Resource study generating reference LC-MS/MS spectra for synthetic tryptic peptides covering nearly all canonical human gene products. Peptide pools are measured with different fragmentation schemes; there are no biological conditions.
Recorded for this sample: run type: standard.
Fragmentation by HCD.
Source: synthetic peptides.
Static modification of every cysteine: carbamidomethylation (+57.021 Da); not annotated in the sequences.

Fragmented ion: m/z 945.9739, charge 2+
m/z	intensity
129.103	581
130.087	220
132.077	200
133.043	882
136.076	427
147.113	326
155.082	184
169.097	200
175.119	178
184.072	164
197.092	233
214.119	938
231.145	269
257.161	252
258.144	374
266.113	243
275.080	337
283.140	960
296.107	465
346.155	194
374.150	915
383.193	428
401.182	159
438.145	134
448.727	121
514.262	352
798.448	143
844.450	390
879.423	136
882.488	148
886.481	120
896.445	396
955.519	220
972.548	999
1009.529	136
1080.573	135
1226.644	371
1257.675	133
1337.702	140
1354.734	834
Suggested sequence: VNCYPGIDIREDLAQK
Conf.: 0.90
Modifications: only the fixed ones
Calculated monoisotopic mass: 1889.9305 Da
Error: +1.4 ppm
Matched intensity: 68%
Backbone bonds with an ion: 7 of 15
Residues whose order the peaks leave open: G6-D8, I9-Q15
Peaks accounted for: 129.103 -> y1-H2O, 130.087 -> y1-NH3, 133.043 -> C(cam) immonium, 136.076 -> Y immonium, 147.113 -> y1, 155.082 -> int(PG), 197.092 -> b2-NH3, 214.119 -> b2, 257.161 -> y2-H2O, 258.144 -> y2-NH3, 275.080 -> int(NC), 346.155 -> a3, 374.150 -> b3, 383.193 -> int(PGID), 438.145 -> int(NCY), 514.262 -> int(DIRE), 896.445 -> y15++, 955.519 -> y8-NH3, 972.548 -> y8, 1257.675 -> y11, 1337.702 -> y12-NH3, 1354.734 -> y12